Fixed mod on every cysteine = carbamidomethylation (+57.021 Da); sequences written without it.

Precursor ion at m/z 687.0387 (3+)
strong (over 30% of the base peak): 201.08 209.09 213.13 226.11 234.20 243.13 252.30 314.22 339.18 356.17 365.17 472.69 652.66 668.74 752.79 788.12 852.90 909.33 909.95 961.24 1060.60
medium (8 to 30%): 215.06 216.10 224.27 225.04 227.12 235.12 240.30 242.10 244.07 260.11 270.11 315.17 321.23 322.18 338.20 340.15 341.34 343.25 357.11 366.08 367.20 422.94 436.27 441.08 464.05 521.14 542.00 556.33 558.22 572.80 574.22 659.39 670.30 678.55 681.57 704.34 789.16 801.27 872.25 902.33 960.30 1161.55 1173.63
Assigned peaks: {"215.06": "a2", "225.04": "b2-H2O", "226.11": "b2-NH3", "234.20": "y2", "243.13": "b2", "314.22": "y5 2+", "338.20": "b3-H2O", "356.17": "b3", "357.11": "b3 M+1", "365.17": "y3", "366.08": "y3 M+1", "556.33": "b5", "668.74": "y11 2+", "704.34": "y12 2+", "752.79": "y13 2+", "788.12": "y14 2+", "852.90": "y15 2+", "909.33": "y16 2+"}
Candidate peptides: {"NKLEAPAPIDRNIYVMSK": "99%"}
Formula: C91H151N25O27S
Precursor error: +0.5 ppm
Backbone bonds with an ion: 9 of 17
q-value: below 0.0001
From protein: Glutamine synthetase (glnA, P12425)
Position in protein: 360-377
Species: Bacillus subtilis
Residues whose order the peaks leave open: N1-K2, P8-I13, Y14-V15, S17-K18

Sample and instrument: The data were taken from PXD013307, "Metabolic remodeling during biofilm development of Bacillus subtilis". This one is from Bacillus subtilis subsp. subtilis NCIB 3610 = ATCC 6051 = DSM 10. The protein sample was treated with trypsin for digestion. Ion dissociation was performed by HCD. Fragment masses are of low resolution, good to about 0.5 m/z.